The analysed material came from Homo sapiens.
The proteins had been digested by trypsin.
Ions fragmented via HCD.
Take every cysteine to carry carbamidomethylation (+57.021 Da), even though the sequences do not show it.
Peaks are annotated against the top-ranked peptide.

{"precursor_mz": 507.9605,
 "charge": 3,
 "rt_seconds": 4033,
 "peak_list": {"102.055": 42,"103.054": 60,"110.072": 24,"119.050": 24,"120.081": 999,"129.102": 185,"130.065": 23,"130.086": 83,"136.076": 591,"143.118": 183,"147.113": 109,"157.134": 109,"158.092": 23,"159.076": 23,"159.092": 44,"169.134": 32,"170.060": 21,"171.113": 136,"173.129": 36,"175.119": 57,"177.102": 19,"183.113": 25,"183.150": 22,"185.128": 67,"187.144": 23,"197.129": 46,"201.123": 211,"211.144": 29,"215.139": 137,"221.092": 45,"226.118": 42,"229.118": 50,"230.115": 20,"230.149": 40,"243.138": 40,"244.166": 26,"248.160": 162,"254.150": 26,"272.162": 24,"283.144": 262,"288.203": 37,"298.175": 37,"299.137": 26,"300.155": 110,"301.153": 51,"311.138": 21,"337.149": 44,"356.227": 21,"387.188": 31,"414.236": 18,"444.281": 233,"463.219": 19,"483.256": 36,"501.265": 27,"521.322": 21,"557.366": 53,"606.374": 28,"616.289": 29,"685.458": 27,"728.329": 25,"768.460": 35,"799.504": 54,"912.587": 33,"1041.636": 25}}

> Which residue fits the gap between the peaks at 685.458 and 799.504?
Subtraction gives 114.046, which matches the residue mass of asparagine (N) (114.043).

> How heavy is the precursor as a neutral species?
1520.860 Da [(m/z − 1.00728) × 3].

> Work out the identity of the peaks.
147.113	y1+
248.160	y2+
444.281	y4+
557.366	y5+
685.458	y6+
799.504	y7+
912.587	y8+
1041.636	y9+
521.322	y9++
606.374	y11++
311.138	b2+
483.256	b8++
129.102	y1-H2O+
130.086	y1-NH3+
230.149	y2-H2O+
283.144	a2+
143.118	internal GL-CO
169.134	internal PV-CO
171.113	internal GL
173.129	internal VT-CO
183.113	internal VT-H2O
183.150	internal LP-CO
197.129	internal PV
201.123	internal VT
211.144	internal LP
221.092	internal YG
298.175	internal PVT
300.155	internal GLE
356.227	internal INK
463.219	internal YGLE
102.055	imm. E
120.081	imm. F
136.076	imm. Y

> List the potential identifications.
FYGLEINKLPVTK 0.99

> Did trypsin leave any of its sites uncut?
1 left uncut: after K8.

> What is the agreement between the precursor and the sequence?
The calculated m/z is 507.9607, so the error is -0.4 ppm.

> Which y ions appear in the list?
y1, y2, y4, y5, y6, y7, y8, y9 and y11.

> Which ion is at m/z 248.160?
m/z 248.160 is labelled y2+, which refers to the last 2 residues (TK), charge 1+.